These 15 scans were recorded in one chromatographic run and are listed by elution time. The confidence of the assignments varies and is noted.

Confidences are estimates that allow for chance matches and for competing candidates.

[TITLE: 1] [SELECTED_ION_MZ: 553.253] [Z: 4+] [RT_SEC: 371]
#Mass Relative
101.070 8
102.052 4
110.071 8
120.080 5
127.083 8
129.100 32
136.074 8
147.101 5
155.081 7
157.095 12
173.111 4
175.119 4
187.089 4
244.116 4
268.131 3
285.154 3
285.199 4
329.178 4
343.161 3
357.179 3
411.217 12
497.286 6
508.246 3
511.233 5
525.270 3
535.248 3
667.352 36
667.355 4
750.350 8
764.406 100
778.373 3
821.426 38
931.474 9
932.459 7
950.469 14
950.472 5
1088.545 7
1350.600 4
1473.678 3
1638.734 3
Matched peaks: -
Rank 1: none found

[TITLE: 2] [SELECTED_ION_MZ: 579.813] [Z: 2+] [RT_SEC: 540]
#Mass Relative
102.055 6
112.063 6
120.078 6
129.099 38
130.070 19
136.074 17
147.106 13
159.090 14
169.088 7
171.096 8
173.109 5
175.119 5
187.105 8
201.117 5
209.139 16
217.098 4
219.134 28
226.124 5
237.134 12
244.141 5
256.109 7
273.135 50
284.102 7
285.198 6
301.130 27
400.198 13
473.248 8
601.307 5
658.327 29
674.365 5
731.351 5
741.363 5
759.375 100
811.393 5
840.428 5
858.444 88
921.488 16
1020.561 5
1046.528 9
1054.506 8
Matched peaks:
921.488: y9
1020.561: y10 +V
237.134: b2 +HV
811.393: b8
209.139: a2
Rank 1: HVSLSATDLSK isolated at M+1 (0.70)

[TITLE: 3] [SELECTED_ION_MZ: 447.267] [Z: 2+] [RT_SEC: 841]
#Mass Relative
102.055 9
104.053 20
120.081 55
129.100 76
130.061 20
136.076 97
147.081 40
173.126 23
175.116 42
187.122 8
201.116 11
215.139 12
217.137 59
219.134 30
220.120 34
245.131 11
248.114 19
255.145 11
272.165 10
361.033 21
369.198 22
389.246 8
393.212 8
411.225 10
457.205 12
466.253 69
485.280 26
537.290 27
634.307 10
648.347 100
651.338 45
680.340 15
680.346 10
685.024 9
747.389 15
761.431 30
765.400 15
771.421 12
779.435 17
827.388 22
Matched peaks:
175.116: y1 +R
389.246: y3 +TL
651.338: y5 +FD
779.435: y6 +K
761.431: y6-H2O
120.081: immonium F
Rank 1: LKFDTLR isolated at M+1 (0.95)
Modified residues: none; Calculated mass: 891.5178 Da

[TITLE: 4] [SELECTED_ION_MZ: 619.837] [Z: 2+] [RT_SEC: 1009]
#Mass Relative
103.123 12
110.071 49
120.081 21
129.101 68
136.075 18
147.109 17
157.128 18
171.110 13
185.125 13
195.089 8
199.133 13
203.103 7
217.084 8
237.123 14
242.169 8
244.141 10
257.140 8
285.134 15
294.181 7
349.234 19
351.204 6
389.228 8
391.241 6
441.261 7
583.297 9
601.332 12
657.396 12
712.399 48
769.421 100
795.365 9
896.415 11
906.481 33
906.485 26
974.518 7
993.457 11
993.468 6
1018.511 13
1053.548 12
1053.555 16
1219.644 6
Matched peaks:
712.399: y6
769.421: y7 +G
906.481: y8 +H
1053.548: y9 +F
110.071: immonium H
120.081: immonium F
Rank 1: AIFHGPPETLR isolated at M+1 (0.85)
Modified residues: none; Calculated mass: 1236.6615 Da

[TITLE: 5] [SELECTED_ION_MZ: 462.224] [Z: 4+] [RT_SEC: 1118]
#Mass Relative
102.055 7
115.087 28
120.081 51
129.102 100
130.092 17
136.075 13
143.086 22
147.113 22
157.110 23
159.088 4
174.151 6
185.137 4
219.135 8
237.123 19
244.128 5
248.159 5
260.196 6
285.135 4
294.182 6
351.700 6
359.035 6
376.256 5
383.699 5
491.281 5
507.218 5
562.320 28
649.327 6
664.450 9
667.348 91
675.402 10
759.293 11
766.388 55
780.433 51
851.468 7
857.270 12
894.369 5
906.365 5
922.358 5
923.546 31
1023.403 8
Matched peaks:
147.113: y1 +K
248.159: y2 +T
376.256: y3 +K
491.281: y4 +D
562.320: y5 +A
675.402: y6 +I
894.369: b7
1023.403: b8 +E
129.102: y1-H2O
237.123: a2
102.055: immonium E
120.081: immonium F
136.075: immonium Y
Rank 1: TYFHETDEFIADKTK isolated at M+1 (0.99)
Modified residues: none; Calculated mass: 1843.8628 Da

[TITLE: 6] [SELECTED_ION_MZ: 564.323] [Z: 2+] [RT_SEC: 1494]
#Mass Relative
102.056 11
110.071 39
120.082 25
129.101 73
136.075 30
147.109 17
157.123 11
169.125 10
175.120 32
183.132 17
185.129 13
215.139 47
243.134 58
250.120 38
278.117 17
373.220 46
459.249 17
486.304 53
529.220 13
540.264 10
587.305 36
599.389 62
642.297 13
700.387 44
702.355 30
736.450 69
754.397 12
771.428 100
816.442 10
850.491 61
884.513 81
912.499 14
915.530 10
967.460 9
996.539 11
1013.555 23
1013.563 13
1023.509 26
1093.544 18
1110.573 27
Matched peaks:
175.120: y1 +R
459.249: y3 +HF
587.305: y4 +Q
700.387: y5 +I
771.428: y6 +A
884.513: y7 +I
1013.555: y8 +E
243.134: b2 +LE
754.397: y6-NH3
996.539: y8-NH3
215.139: a2
185.129: int(IA)
102.056: immonium E
110.071: immonium H
120.082: immonium F
Rank 1: LEIAIQHFR isolated at M+1 (0.99)
Modified residues: none; Calculated mass: 1125.6295 Da

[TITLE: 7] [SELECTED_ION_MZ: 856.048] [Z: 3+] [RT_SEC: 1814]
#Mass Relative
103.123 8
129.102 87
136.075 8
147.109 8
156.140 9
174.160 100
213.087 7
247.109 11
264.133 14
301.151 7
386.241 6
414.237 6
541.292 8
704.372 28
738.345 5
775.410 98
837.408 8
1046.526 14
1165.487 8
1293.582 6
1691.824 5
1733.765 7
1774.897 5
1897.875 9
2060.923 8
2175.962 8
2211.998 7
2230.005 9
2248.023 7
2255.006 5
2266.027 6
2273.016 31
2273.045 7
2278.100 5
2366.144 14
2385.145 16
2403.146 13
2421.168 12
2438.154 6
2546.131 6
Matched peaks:
1165.487: y11
1293.582: y12 +K
1897.875: y17
2060.923: y18 +Y
2175.962: y19 +D
2273.016: y20 +P
129.102: y1-H2O
2255.006: y20-H2O
264.133: a2
136.075: immonium Y
Rank 1: QYPDYYAEQIKDEEEASAEASK isolated at M+2 (0.90)
Modified residues: none; Calculated mass: 2563.1238 Da

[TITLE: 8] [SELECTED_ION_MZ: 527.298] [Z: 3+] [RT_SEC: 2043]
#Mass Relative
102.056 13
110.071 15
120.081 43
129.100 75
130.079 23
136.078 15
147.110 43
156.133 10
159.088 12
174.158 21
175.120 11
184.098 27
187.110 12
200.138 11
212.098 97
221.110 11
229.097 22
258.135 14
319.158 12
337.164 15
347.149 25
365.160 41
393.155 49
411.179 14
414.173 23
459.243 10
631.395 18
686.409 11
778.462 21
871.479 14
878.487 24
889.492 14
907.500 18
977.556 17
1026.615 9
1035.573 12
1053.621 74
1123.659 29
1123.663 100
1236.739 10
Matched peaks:
147.110: y1 +K
1026.615: y8
1123.663: y9 +P
1236.739: y10 +I
229.097: b2 +NN
102.056: immonium E
Rank 1: NNNIPIVRPEWVK isolated at M+1 (0.75)

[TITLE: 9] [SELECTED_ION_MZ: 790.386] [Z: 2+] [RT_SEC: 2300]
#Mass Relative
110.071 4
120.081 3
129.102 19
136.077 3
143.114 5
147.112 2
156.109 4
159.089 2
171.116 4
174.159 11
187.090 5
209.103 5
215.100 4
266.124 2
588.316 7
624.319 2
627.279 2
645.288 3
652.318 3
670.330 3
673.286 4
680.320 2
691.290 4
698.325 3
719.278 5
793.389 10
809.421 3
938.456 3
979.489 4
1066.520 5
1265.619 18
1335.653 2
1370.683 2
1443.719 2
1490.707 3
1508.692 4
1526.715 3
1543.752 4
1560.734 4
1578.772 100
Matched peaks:
793.389: y6
171.116: b2 +AV
1490.707: y13-H2O
110.071: immonium H
136.077: immonium Y
Rank 1: AVGESTEIPLTYYH (0.40)

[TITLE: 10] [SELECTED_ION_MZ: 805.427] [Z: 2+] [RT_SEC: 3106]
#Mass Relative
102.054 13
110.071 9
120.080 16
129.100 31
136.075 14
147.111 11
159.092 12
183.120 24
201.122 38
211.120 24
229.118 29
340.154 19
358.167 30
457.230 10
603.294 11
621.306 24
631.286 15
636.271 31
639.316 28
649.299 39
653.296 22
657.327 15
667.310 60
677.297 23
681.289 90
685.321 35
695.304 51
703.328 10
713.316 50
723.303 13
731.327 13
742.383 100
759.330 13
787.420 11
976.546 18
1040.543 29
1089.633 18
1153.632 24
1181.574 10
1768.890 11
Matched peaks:
147.111: y1 +K
1040.543: y9
1153.632: y10 +I
229.118: b2 +EV
358.167: b3 +E
457.230: b4 +V
976.546: y9-CH4SO
1089.633: y10-CH4SO
340.154: b3-H2O
102.054: a1
201.122: a2
120.080: immonium F
Rank 1: EVEVINSM[Oxidation]FLLTAK (0.65)

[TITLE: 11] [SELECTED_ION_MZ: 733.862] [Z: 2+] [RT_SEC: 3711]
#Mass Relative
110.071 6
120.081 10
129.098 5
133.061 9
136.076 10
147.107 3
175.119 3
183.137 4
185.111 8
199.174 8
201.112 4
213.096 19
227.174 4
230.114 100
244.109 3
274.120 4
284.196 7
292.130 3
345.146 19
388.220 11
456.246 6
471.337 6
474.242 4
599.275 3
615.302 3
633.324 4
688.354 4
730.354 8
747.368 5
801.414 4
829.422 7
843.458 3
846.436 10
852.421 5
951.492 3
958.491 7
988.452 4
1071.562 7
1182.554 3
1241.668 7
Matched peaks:
133.061: y1 +N
230.114: y2 +P
292.130: b3 +FGS
633.324: b6 +VLE
747.368: b7 +N
846.436: b8 +V
274.120: b3-H2O
456.246: int(VLEN)
120.081: immonium F
136.076: immonium Y
Rank 1: FGSVLENVIYDPN (0.99)
Modified residues: none; Calculated mass: 1465.7089 Da

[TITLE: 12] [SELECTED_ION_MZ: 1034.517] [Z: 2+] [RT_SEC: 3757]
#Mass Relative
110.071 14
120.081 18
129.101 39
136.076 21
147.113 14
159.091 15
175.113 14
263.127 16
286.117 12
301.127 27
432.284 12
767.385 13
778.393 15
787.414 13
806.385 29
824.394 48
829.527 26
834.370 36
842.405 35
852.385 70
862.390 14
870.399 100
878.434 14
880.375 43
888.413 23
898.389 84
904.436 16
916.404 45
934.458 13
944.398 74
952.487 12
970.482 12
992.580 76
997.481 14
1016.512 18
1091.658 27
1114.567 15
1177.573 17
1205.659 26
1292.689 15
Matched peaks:
147.113: y1 +K
934.458: y8
301.127: b2 +WN
129.101: y1-H2O
110.071: immonium H
136.076: immonium Y
159.091: immonium W
Rank 1: WNLYSLLNEYHETAVSK isolated at M+1 (0.30)

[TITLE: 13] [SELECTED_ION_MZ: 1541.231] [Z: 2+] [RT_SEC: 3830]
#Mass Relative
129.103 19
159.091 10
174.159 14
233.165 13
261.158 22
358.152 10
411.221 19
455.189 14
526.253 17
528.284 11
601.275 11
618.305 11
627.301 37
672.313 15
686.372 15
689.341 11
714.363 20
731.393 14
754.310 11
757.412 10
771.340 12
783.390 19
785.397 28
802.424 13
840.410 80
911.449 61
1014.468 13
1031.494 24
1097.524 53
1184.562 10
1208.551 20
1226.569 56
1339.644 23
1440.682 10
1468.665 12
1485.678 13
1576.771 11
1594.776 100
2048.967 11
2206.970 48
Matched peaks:
411.221: y3 +YTK
526.253: y4 +D
627.301: y5 +T
783.390: y7 +GV
840.410: y8 +G
911.449: y9 +A
1097.524: y10 +W
1226.569: y11 +E
1339.644: y12 +I
1440.682: y13 +T
1594.776: y15 +PG
2048.967: y19
261.158: b2 +IF
731.393: b6
802.424: b7 +A
1031.494: b10 +GGD
1485.678: b14
129.103: y1-H2O
1208.551: y11-H2O
1576.771: y15-H2O
528.284: b5-NH3
714.363: b6-NH3
785.397: b7-NH3
1014.468: b10-NH3
1468.665: b14-NH3
233.165: a2
358.152: int(GNW)
455.189: int(PDNQ)
159.091: immonium W
Rank 1: IFIGNWAGGDPDNQPGTIEWAGGVTDYTK isolated at M+2 (0.99)
Modified residues: none; Calculated mass: 3078.4359 Da

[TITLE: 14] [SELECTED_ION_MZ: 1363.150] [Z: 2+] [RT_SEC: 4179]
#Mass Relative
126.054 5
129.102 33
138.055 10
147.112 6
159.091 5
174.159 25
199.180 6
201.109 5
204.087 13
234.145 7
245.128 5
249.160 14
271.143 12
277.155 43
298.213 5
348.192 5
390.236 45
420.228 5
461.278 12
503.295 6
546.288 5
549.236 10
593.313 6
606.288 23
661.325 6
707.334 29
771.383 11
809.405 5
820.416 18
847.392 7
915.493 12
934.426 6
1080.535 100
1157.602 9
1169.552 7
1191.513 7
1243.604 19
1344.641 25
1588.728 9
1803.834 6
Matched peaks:
147.112: y1 +K
234.145: y2 +S
420.228: y3 +W
606.288: y5 +GE
707.334: y6 +T
820.416: y7 +L
1080.535: y9 +PY
1243.604: y10 +Y
1344.641: y11 +T
1588.728: y13 +ED
1803.834: y16 +GSA
277.155: b2 +IY
390.236: b3 +L
129.102: y1-H2O
249.160: a2
298.213: int(LIA)
461.278: int(YLIA)
159.091: immonium W
Rank 1: IYLIAGSGFGSAEDTYPYLTGEWSK (0.99)
Modified residues: none; Calculated mass: 2724.2959 Da

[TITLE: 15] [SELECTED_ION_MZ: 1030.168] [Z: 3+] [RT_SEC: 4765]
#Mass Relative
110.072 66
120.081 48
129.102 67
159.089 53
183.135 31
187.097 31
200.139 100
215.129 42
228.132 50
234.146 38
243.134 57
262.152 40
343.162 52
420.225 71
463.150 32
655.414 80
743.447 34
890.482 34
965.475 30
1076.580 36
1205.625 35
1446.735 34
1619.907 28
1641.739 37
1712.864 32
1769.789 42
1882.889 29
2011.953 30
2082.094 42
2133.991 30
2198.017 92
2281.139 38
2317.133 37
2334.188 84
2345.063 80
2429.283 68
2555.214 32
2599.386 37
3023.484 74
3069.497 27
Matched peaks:
234.146: y2 +SK
420.225: y3 +W
743.447: y6 +PLI
1076.580: y9 +ADF
1205.625: y10 +E
1712.864: y14
2334.188: y19
463.150: b4
1641.739: b13
1769.789: b14 +Q
1882.889: b15 +L
2345.063: b19
2555.214: b21 +PL
129.102: y1-H2O
2317.133: y19-NH3
2133.991: b18-CH4SO
243.134: int(LE)
110.072: immonium H
120.081: immonium F
159.089: immonium W
Rank 1: DAEM[Oxidation]YKPFYTLHEQLEADFPLIWSK isolated at M+1 (0.99)
Modified residues: oxidation on M4; Calculated mass: 3086.4736 Da

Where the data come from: Proteins were proteolysed with trypsin.